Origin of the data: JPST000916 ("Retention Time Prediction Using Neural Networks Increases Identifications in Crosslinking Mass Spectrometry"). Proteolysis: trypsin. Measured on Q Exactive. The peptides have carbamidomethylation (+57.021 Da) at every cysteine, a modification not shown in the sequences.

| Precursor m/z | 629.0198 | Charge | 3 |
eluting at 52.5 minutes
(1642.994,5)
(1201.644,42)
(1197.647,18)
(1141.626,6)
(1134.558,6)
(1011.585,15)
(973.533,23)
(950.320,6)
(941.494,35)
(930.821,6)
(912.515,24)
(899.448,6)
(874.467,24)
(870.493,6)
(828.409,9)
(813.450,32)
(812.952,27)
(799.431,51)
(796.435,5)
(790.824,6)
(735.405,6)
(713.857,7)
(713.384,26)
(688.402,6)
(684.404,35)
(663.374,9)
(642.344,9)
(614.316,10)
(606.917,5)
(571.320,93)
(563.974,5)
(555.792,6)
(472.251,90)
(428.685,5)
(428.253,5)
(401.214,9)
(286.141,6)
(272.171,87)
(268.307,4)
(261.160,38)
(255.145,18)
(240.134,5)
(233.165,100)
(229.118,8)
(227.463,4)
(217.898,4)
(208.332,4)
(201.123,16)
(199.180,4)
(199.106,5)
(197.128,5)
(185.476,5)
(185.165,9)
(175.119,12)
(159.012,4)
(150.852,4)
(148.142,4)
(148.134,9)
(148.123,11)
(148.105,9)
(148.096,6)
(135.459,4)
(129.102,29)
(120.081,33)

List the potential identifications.
  FILGEKGEVLDIVAEPR, probability 99%

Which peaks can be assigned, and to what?
120.081 = imm. F, 175.119 = y1, 201.123 = internal EV-CO, 229.118 = internal EV, 233.165 = a2, 255.145 = y2-NH3, 261.160 = b2, 272.171 = y2, 286.141 = internal GEV, 401.214 = y3, 428.253 = internal LGEK, 472.251 = y4, 571.320 = y5, 663.374 = y12²⁺, 684.404 = y6, 688.402 = b6, 799.431 = y7, 812.952 = y15²⁺, 813.450 = y15²⁺ iso1, 874.467 = b8, 912.515 = y8, 973.533 = b9, 1011.585 = y9, 1197.647 = y11, 1201.644 = b11

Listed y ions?
y1, y2, y3, y4, y5, y6, y7, y8, y9, y11, y12 and y15.

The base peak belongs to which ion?
m/z 233.165 is due to a2, that is, the first 2 residues (FI), charge 1+, minus CO.